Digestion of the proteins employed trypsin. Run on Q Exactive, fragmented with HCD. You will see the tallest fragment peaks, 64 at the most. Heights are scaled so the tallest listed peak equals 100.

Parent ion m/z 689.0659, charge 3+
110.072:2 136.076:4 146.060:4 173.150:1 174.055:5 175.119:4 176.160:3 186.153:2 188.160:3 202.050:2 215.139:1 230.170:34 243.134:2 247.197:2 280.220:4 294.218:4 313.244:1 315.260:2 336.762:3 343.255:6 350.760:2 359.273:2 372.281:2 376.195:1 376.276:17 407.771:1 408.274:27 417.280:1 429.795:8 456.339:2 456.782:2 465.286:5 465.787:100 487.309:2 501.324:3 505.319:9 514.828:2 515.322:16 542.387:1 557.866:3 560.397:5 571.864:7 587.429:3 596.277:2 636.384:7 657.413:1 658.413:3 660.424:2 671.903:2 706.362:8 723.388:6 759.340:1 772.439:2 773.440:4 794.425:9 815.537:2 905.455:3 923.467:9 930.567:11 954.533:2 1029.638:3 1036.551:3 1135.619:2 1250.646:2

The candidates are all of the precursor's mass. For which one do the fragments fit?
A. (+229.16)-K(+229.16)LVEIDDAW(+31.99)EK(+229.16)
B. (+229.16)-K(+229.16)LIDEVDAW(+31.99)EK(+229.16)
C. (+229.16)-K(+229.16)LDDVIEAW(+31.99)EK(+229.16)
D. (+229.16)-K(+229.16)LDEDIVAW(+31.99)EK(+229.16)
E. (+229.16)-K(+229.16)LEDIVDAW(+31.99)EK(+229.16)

Choose C, (+229.16)-K(+229.16)LDDVIEAW(+31.99)EK(+229.16).

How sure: 90%
Interpreted peaks: y1 (376.276), y2 (505.319), y3 (723.388), y4 (794.425), y5 (923.467), y6 (1036.551), y7 (1135.619), y8 (1250.646), b1 (587.429), b1²⁺ (294.218), b2²⁺ (350.760), b3 (815.537), b3²⁺ (408.274), b4 (930.567), b4²⁺ (465.787), b5 (1029.638), b5²⁺ (515.322), b6²⁺ (571.864), b7²⁺ (636.384), b8²⁺ (671.903), y2-H2O (487.309), y3-NH3 (706.362), y5-H2O (905.455), b4-H2O²⁺ (456.782), IE-CO internal (215.139), IE internal (243.134), cleaved tag (230.170)